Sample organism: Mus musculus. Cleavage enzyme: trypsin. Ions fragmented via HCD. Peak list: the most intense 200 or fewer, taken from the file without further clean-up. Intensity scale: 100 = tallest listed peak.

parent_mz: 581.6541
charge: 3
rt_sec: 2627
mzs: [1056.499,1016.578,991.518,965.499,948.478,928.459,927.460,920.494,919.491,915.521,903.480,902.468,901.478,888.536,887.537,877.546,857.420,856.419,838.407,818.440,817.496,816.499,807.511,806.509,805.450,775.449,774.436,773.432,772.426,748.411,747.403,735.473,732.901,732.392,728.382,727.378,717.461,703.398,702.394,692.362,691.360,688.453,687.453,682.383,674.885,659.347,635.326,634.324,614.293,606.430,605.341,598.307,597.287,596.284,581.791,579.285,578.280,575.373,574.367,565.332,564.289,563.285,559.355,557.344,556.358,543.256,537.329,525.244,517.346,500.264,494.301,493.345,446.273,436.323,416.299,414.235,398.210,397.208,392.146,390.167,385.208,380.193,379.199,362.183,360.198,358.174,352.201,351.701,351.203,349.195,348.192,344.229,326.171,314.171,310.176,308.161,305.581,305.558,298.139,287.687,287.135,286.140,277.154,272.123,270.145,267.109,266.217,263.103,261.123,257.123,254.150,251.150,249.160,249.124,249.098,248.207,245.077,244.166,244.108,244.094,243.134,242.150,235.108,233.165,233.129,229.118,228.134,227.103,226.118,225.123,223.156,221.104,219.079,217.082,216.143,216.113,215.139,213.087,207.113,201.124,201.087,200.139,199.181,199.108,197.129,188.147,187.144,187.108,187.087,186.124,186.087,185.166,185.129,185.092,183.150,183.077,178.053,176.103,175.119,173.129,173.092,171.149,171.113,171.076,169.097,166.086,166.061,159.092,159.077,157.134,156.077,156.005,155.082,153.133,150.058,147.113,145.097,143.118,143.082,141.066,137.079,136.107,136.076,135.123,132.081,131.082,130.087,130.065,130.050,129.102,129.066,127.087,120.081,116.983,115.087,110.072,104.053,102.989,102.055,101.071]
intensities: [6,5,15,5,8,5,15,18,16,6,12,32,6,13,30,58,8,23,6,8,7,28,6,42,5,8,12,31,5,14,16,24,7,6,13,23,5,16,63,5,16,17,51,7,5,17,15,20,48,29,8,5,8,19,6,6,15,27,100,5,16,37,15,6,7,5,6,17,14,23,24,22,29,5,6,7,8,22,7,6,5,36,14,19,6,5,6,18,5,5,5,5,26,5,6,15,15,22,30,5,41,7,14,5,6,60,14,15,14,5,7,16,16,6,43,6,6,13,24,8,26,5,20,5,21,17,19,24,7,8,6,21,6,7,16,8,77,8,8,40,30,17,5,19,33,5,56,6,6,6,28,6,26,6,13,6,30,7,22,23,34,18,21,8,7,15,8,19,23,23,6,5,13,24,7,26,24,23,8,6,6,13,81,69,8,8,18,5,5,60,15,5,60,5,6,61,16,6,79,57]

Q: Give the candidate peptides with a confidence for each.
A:
- EHIYALEAELGTLRK: 99%

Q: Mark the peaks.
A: 147.11 y1, 416.30 y3, 517.35 y4, 574.37 y5, 287.69 y5^2, 687.45 y6, 344.23 y6^2, 816.50 y7, 887.54 y8, 1016.58 y9, 565.33 y10^2, 682.38 y12^2, 267.11 b2, 380.19 b3, 543.26 b4, 614.29 b5, 727.38 b6, 856.42 b7, 927.46 b8, 1056.50 b9, 129.10 y1-H2O, 130.09 y1-NH3, 200.14 y3-NH3^2, 556.36 y5-H2O, 557.34 y5-NH3, 249.10 b2-H2O, 362.18 b3-H2O, 525.24 b4-H2O, 596.28 b5-H2O, 838.41 b7-H2O, 102.06 a1, 314.17 internal ALE, 348.19 internal IYA, 385.21 internal ALEA, 110.07 Imm-H, 136.08 Imm-Y, 137.08 Imm-Y iso1, 575.37 y5 iso1, 597.29 b5-H2O iso1, 688.45 y6 iso1, 728.38 b6 iso1, 817.50 y7 iso1, 857.42 b7 iso1, 888.54 y8 iso1, 928.46 b8 iso1

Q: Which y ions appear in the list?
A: y1, y3, y4, y5, y6, y7, y8, y9, y10 and y12.

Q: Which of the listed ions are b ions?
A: b2, b3, b4, b5, b6, b7, b8 and b9.

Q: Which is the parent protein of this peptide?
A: Coiled-coil domain-containing protein 194 (Ccdc194, A0A140LIT1), residues 184 to 198.